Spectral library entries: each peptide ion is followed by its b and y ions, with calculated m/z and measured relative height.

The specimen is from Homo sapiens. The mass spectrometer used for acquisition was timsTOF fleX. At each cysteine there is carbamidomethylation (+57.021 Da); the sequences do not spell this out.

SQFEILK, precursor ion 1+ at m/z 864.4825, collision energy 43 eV
(363.1663 76) <b(3)+>
(373.2809 67) <y(3)+>
(492.2089 100) <b(4)+>
(502.3235 33) <y(4)+>
(605.2930 42) <b(5)+>
(649.3920 50) <y(5)+>
(718.3770 59) <b(6)+>

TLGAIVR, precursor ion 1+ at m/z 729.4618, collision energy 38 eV
(272.1605 57) <b(3)+>
(343.1976 100) <b(4)+>
(456.2816 96) <b(5)+>
(515.3300 85) <y(5)+>
(628.4141 82) <y(6)+>

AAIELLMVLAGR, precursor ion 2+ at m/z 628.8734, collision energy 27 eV
(256.1656 59) <b(3)+>
(303.1775 55) <y(3)+>
(385.2082 61) <b(4)+>
(416.2616 100) <y(4)+>
(498.2922 74) <b(5)+>
(515.3300 64) <y(5)+>
(611.3763 21) <b(6)+>
(646.3705 62) <y(6)+>
(759.4545 66) <y(7)+>
(841.4852 19) <b(8)+>
(872.5386 69) <y(8)+>

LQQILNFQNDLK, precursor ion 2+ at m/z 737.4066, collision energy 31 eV
(370.2085 46) <b(3)+>
(483.2926 59) <b(4)+>
(489.2667 25) <y(4)+>
(596.3766 53) <b(5)+>
(617.3253 50) <y(5)+>
(710.4196 100) <b(6)+>
(764.3937 46) <y(6)+>
(857.4880 36) <b(7)+>
(878.4366 46) <y(7)+>
(991.5207 53) <y(8)+>
(1104.6047 63) <y(9)+>
(1232.6633 76) <y(10)+>
(1327.7004 20) <b(11)+>

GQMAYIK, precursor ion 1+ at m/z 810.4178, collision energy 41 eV
(317.1278 39) <b(3)+>
(423.2602 55) <y(3)+>
(494.2973 62) <y(4)+>
(551.2283 100) <b(5)+>
(625.3378 40) <y(5)+>
(664.3123 60) <b(6)+>
(753.3964 35) <y(6)+>